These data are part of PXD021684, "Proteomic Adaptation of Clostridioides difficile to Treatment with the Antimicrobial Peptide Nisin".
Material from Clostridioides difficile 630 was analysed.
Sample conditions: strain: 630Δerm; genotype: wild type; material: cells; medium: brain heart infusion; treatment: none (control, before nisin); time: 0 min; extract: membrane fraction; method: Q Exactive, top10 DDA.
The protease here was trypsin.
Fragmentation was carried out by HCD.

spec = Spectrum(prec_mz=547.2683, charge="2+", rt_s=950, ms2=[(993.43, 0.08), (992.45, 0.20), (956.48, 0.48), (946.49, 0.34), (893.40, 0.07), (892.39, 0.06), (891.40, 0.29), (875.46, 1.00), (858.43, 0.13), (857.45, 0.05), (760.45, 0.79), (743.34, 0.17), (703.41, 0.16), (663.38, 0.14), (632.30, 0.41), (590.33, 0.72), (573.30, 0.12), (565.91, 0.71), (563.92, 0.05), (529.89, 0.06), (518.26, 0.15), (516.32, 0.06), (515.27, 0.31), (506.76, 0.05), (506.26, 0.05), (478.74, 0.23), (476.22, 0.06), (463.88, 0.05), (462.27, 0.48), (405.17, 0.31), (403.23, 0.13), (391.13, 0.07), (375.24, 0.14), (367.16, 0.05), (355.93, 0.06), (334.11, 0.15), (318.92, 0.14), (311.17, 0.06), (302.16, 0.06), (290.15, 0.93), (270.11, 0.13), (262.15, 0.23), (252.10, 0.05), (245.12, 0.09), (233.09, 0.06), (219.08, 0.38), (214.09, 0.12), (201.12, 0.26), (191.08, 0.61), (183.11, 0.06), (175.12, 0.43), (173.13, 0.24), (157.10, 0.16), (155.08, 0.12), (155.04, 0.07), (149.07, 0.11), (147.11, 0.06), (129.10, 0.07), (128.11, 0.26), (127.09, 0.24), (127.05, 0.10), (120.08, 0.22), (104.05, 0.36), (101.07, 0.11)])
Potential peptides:
* M[+15.9949]ADGLQSISR	99%
Elemental formula: C43H76N14O17S; Precursor mass error: -1.2 ppm; Matched intensity: 48%; Protein: Multidrug efflux pump (CD630_24070, Q181Y9); Protein positions: 783-792; Organism: Clostridioides difficile
Explained peaks:
imm. Q	101.07
imm. M	104.05
b2-CH4SO	155.08
int. SI-CO	173.13
y1	175.12
int. SI-H2O	183.11
a2	191.08
int. SI	201.12
b2	219.08
y2-NH3	245.12
y2	262.15
b3-CH4SO	270.11
b3	334.11
y3	375.24
b4	391.13
y4	462.27
p-CH4SO++	515.27
y5-NH3	573.30
y5	590.33
y6	703.41
y8-H2O	857.45
y8-NH3	858.43
y8	875.46
y9	946.49